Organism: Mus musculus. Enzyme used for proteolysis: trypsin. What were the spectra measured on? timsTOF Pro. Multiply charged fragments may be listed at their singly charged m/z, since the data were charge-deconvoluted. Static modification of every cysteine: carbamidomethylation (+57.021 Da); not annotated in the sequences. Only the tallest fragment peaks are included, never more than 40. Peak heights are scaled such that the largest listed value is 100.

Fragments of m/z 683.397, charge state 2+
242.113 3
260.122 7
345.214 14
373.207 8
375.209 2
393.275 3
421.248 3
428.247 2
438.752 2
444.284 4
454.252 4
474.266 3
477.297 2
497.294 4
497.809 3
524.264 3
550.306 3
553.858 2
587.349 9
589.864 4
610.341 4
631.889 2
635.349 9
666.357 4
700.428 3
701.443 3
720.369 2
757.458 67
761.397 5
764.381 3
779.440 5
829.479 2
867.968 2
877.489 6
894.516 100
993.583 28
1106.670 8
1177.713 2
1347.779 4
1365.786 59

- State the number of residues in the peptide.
  13 amino acid residues.

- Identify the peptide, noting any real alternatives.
  1) STALVHGILEGIR (99%)

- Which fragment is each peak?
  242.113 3 b3-H2O
260.122 7 b3
345.214 14 a4
373.207 8 b4
375.209 2 ?
393.275 3 ?
421.248 3 ?
428.247 2 ?
438.752 2 y8-H2O^2+
444.284 4 ?
454.252 4 ?
474.266 3 y4
477.297 2 ?
497.294 4 y9^2+
497.809 3 ?
524.264 3 ?
550.306 3 ?
553.858 2 ?
587.349 9 y5
589.864 4 ?
610.341 4 ?
631.889 2 ?
635.349 9 ?
666.357 4 b7
700.428 3 y6
701.443 3 ?
720.369 2 ?
757.458 67 y7
761.397 5 ?
764.381 3 ?
779.440 5 b8
829.479 2 ?
867.968 2 ?
877.489 6 y8-NH3
894.516 100 y8
993.583 28 y9
1106.670 8 y10
1177.713 2 y11
1347.779 4 ?
1365.786 59 prec

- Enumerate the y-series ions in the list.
  y4, y5, y6, y7, y8, y9, y10 and y11.